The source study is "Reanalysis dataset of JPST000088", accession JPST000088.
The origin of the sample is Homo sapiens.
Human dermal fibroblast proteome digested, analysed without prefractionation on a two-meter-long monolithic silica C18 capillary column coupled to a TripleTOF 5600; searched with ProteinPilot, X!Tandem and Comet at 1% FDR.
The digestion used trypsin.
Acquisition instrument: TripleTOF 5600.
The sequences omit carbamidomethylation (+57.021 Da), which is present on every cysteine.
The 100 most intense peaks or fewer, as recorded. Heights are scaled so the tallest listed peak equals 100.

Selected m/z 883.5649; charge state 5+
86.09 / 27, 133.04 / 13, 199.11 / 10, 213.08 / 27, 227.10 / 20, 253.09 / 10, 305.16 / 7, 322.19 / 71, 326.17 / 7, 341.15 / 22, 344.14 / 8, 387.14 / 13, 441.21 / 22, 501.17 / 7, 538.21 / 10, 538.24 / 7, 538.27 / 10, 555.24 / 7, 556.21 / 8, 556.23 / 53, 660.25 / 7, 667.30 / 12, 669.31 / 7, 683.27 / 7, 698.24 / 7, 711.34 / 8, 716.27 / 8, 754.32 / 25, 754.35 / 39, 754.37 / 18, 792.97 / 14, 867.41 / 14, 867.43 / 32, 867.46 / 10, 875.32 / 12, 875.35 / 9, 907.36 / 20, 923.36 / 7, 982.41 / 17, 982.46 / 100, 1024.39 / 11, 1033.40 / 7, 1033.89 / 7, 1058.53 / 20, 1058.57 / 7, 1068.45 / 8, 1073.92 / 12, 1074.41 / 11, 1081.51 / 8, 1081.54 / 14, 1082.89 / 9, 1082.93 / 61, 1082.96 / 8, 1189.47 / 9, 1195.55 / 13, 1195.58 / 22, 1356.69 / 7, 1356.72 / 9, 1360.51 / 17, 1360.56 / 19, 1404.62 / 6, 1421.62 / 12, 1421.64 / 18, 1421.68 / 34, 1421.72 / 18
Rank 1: DSDGDGRGDACKDDFDHDSVPDIDDICPENVDISETDFR
Confidence: 90%
Other candidates: none found
Mods: only the fixed ones
Monoisotopic mass: 4412.7830 Da
Matched intensity: 61%
Cleavages seen: 15 of 38
Protein match: Thrombospondin-1 (THBS1, P07996)
Taxon: Homo sapiens
Precursor neutral mass: 4412.788 Da
Identified fragments: 982.46 [y8]; 322.19 [y2]; 1082.93 [b20²⁺]; 556.23 [int(PDIDD)]; 754.35 [y6]; 867.43 [y7]; 86.09 [immonium L/I]; 341.15 [int(PEN)]; 227.10 [int(PE)]; 907.36 [b25³⁺]; 1421.64 [y12]; 1360.51 [b25²⁺]; 792.97 [b22³⁺]; 1195.55 [y10]; 387.14 [int(CPE)]; 667.30 [y5]; 1073.92 [b20-H2O²⁺]; 875.32 [b9]; 1024.39 [b19-H2O²⁺]; 1074.41 [b20-NH3²⁺]; 538.27 [y4]; 199.11 [int(PE-CO)]; 1081.51 [y9]; 711.34 [y12²⁺]; 1068.45 [y18-NH3²⁺]; 1033.40 [b19²⁺]; 660.25 [b18³⁺]; 326.17 [int(PDI)]; 305.16 [y2-NH3]; 669.31 [int(PDIDDI)]; 923.36 [b17-H2O²⁺]; 1404.62 [y12-NH3]